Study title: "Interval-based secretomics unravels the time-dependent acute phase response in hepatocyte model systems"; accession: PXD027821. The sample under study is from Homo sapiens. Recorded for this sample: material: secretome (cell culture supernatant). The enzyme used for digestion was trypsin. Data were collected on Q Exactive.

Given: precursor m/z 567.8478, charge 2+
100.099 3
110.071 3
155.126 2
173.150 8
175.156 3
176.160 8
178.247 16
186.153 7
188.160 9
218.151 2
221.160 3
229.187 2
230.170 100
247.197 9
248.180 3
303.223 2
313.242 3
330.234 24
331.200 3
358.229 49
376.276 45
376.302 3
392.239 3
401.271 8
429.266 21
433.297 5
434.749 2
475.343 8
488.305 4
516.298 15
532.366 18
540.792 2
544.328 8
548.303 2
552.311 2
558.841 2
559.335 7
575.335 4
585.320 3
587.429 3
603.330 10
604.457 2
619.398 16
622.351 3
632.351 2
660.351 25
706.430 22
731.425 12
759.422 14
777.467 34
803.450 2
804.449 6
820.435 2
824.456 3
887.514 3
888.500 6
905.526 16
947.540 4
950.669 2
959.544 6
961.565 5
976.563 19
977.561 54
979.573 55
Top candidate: [TMT6plex]-QASSGVK[TMT6plex] (almost certain)
PTMs: a TMT 6/10/11-plex tag on the N-terminus and a TMT 6/10/11-plex tag on K7; Elemental formula: C43[13C]8H89N11[15N]2O15; Theoretical neutral mass: 1133.6810 Da; Mass error: +0.0 ppm; Bond coverage: 6 of 6; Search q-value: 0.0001; Species: Homo sapiens; Precursor neutral mass: 1133.681 Da; Residues the ladder does not order: none
Fragment annotation:
| m/z | ion |
|---|---|
| 230.170 | tag ion |
| 330.234 | a(1) |
| 358.229 | b(1) |
| 376.276 | y(1) |
| 401.271 | a(2) |
| 429.266 | b(2) |
| 475.343 | y(2) |
| 488.305 | a(3) |
| 516.298 | b(3) |
| 532.366 | y(3) |
| 558.841 | precursor-H2O++ |
| 559.335 | precursor-NH3++ |
| 575.335 | a(4) |
| 585.320 | b(4)-H2O |
| 603.330 | b(4) |
| 619.398 | y(4) |
| 660.351 | b(5) |
| 706.430 | y(5) |
| 731.425 | a(6) |
| 759.422 | b(6) |
| 777.467 | y(6) |